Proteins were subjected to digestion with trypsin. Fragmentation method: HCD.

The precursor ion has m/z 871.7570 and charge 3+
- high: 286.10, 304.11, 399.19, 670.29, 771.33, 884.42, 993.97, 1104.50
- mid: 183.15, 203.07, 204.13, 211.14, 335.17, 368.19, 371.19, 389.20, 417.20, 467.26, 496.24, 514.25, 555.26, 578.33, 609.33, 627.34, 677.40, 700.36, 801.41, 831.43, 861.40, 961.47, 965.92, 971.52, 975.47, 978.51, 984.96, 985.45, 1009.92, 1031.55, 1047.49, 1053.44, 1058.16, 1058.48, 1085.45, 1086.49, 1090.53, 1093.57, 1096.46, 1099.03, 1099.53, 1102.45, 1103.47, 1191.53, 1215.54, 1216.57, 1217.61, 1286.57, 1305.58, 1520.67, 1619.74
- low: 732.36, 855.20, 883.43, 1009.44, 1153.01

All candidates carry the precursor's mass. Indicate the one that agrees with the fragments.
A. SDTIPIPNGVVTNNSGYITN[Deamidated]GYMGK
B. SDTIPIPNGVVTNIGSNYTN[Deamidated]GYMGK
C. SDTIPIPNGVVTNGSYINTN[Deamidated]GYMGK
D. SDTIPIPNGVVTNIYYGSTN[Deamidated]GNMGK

Option A.

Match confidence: 0.99
Identified fragments:
204.13	y2
335.17	y3
555.26	y5
670.29	y6
771.33	y7
884.42	y8
1047.49	y9
1104.50	y10
1191.53	y11
1305.58	y12
1520.67	y14
1619.74	y15
993.97	y19++
1099.03	y21++
203.07	b2
304.11	b3
417.20	b4
514.25	b5
627.34	b6
1086.49	y10-H2O
984.96	y19-H2O++
985.45	y19-NH3++
1090.53	y21-NH3++
286.10	b3-H2O
399.19	b4-H2O
496.24	b5-H2O
609.33	b6-H2O
389.20	a4
183.15	IP-CO internal
211.14	IP internal
368.19	PNGV internal
467.26	PNGVV internal
578.33	PIPNGV internal
1099.53	y21++ isotope